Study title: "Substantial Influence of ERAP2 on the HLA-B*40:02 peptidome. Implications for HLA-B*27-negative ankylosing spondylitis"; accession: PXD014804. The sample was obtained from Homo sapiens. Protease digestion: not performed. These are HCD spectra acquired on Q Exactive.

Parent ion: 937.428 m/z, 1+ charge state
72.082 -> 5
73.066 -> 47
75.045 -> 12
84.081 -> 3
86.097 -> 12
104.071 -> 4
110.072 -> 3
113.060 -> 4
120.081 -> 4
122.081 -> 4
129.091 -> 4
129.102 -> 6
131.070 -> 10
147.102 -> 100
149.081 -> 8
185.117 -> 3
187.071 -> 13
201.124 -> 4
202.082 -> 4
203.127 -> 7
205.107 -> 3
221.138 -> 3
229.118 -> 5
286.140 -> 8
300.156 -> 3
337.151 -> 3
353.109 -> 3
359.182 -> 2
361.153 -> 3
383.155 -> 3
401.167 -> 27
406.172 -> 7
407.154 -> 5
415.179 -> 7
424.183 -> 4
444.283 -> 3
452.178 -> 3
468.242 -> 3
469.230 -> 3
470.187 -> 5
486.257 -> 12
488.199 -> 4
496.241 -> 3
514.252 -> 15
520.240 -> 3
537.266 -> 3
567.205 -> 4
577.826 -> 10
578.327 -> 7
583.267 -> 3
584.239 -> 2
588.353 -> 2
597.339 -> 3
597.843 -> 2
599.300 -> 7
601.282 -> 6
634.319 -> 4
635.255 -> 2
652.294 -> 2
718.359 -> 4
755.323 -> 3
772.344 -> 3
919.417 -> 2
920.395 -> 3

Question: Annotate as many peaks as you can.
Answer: 401.167 [b4] | 514.252 [b5] | 187.071 [b2] | 486.257 [a5] | 86.097 [Imm-L/I] | 286.140 [b3] | 406.172 [y4-H2O] | 601.282 [b6] | 407.154 [y4-NH3] | 72.082 [Imm-V] | 424.183 [y4] | 120.081 [Imm-F] | 537.266 [y5] | 383.155 [b4-H2O] | 337.151 [y3] | 496.241 [b5-H2O] | 772.344 [b8] | 583.267 [b6-H2O] | 920.395 [parent-NH3] | 520.240 [y5-NH3] | 755.323 [b8-NH3] | 919.417 [parent-H2O] | 652.294 [y6]

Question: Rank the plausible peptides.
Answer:
1. GEVDISNGF	99%

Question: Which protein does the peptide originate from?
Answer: Ubiquitin carboxyl-terminal hydrolase 16 (USP16, Q9Y5T5), residues 568 to 576.

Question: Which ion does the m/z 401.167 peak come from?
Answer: The peak at m/z 401.167 comes from b4, that is, the first 4 residues (GEVD), charge 1+.